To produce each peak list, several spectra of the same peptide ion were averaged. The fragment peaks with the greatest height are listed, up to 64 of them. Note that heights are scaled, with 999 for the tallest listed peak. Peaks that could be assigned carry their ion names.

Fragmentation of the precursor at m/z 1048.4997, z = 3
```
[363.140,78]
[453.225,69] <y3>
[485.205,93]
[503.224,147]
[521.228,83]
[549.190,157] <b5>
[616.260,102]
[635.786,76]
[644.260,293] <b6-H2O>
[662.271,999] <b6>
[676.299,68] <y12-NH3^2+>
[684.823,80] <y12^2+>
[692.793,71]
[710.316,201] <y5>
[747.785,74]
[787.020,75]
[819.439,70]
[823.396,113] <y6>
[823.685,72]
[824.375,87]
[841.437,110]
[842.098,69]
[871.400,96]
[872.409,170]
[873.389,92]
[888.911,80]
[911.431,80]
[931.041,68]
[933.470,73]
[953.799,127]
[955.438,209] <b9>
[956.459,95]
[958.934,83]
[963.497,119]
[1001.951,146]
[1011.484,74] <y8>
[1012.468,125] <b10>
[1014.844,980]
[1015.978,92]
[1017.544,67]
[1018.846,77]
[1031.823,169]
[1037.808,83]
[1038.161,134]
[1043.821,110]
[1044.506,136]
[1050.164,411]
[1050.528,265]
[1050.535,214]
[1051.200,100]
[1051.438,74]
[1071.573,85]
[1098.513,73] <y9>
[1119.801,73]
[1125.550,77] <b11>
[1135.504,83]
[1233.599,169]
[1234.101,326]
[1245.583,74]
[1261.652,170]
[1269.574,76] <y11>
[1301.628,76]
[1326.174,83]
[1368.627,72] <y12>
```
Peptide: SSVC(cam)DIPPVGLPM(ox)ASTFVGNSTSIQEMFR (0.90)
Elemental formula: C135H215N35O45S3
Cleavages seen: 12 of 28
Protein match: Tubulin beta-4 chain (TUBB4, Q41782)
Protein positions: 353-381
Organism: Zea mays
Order not shown by the fragments: S1-D5, P7-V9, P12-F17, G19-N20, T22-S23, Q25-E26, M27-R29

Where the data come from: In terms of species, the sample is from Zea mays. Fragmentation = CID.